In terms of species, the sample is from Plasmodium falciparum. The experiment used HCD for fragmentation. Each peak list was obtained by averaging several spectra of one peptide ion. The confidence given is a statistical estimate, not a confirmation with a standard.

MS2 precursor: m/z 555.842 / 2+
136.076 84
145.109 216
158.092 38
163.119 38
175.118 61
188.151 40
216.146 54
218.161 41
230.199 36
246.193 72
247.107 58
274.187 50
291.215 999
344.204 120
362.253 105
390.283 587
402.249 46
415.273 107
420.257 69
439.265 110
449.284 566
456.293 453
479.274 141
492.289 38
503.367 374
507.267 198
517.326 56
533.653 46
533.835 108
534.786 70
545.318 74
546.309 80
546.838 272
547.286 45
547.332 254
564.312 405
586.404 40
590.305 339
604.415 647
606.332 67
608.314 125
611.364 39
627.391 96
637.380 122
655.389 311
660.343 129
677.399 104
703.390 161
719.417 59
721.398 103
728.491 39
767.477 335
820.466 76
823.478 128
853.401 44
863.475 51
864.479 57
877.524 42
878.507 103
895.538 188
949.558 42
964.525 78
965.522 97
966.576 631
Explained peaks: 291.22 y_1 +K[iTRAQ4plex], 390.28 y_2 +V, 503.37 y_3 +L, 604.42 y_4 +T, 767.48 y_5 +Y, 895.54 y_6 +Q, 216.15 b_1 +[iTRAQ4plex]-A, 344.20 b_2 +Q, 507.27 b_3 +Y, 608.31 b_4 +T, 721.40 b_5 +L, 820.47 b_6 +V, 274.19 y_1-NH3, 586.40 y_4-H2O, 877.52 y_6-H2O, 878.51 y_6-NH3, 439.27 y_6-H2O++, 590.31 b_4-H2O, 703.39 b_5-H2O, 188.15 a_1, 479.27 a_3, 546.84 precursor-H2O++, 547.33 precursor-NH3++, 136.08 Y immonium, 145.11 whole tag
Putative IDs:
- [iTRAQ4plex]-AQYTLVK[iTRAQ4plex] (99%)
Mods: an iTRAQ 4-plex tag on the N-terminus and an iTRAQ 4-plex tag on K7 | Elemental formula: C46[13C]6H87N11[15N]2O13 | Monoisotopic mass: 1109.6688 Da | Intensity explained: 55% | Cleavages seen: 6 of 6